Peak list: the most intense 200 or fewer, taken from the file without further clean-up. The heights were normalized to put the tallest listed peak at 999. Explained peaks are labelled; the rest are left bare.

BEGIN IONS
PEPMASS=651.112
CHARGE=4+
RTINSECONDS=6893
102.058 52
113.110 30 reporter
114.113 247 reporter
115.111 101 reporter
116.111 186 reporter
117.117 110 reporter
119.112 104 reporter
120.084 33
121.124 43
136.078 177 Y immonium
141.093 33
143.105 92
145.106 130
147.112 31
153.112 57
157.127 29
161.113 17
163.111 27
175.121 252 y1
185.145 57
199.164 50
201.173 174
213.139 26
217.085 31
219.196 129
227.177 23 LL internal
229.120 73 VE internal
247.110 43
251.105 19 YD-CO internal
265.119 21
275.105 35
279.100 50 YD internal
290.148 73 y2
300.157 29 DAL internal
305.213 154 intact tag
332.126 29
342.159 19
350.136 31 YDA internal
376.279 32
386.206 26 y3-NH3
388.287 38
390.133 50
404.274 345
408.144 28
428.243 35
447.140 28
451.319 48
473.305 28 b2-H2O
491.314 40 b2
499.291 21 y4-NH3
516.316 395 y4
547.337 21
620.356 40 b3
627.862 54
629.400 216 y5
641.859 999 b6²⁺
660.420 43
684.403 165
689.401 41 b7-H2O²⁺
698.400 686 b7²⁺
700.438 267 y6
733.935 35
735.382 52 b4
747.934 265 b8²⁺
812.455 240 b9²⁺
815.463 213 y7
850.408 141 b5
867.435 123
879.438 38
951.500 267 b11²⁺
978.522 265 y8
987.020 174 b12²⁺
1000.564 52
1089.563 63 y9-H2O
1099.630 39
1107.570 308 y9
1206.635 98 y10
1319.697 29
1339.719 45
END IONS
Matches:
  (itraq8)-VSEDDK(itraq8)LVEYDALLLDR [99%]
Molecular formula: C101[13C]14H189N27[15N]2O38
Calculated mass: 2600.4159 Da
Share of listed intensity explained: 73%
Bonds covered: 14 of 16
Neutral mass: 2600.419 Da
Order taken from the database: V1-S2

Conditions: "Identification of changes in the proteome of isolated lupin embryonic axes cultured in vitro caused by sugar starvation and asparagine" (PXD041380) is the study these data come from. Species in the dataset: Lupinus albus and Lupinus mutabilis. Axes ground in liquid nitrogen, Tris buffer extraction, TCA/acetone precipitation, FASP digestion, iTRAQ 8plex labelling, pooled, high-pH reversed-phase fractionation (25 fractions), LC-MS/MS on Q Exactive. Protease for the digest: trypsin. MS used: Q Exactive.